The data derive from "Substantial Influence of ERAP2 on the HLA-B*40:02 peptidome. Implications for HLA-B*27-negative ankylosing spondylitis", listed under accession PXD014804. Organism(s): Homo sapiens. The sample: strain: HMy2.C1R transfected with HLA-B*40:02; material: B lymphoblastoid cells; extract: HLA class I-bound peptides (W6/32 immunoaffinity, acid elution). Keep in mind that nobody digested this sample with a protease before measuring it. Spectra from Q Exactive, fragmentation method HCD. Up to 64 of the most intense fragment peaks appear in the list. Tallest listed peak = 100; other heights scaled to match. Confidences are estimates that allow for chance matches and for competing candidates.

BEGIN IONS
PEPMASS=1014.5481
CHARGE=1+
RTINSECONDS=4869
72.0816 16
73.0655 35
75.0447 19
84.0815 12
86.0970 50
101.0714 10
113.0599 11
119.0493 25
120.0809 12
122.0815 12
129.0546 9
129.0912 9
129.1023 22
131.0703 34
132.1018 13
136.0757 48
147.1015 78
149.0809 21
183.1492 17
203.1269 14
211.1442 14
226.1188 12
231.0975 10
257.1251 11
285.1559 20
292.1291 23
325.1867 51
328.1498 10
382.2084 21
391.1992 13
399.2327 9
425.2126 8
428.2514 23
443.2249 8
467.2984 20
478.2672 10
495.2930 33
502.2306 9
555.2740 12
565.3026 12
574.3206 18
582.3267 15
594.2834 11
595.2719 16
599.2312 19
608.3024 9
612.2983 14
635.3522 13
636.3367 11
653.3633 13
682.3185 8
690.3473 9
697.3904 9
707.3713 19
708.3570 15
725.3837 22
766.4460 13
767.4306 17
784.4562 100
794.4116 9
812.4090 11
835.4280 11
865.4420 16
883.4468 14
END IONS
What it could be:
1) TEPINGLSAL, 99%
Monoisotopic mass: 1013.5393 Da
Bond coverage: 8 of 9
Source protein: Ankyrin repeat and EF-hand domain-containing protein 1 (ANKEF1, Q9NU02)
Residues: 43-52
Organism: Homo sapiens
Observed mass: 1013.541 Da
Stretches of unproven order: T1-E2
Annotation: 784.4562 (y8+) | 325.1867 (PIN internal) | 86.0970 (imm(L/I)) | 495.2930 (PINGL internal) | 725.3837 (b7+) | 382.2084 (PING internal) | 285.1559 (ING internal) | 707.3713 (b7-H2O+) | 574.3206 (y6+) | 767.4306 (y8-NH3+) | 595.2719 (b6-NH3+) | 865.4420 (b9-H2O+) | 582.3267 (PINGLS internal) | 708.3570 (b7-NH3+) | 883.4468 (b9+) | 612.2983 (b6+) | 766.4460 (y8-H2O+) | 132.1018 (y1+) | 555.2740 (b5+) | 812.4090 (b8+) | 594.2834 (b6-H2O+) | 231.0975 (b2+) | 328.1498 (b3+) | 794.4116 (b8-H2O+) | 697.3904 (a7+)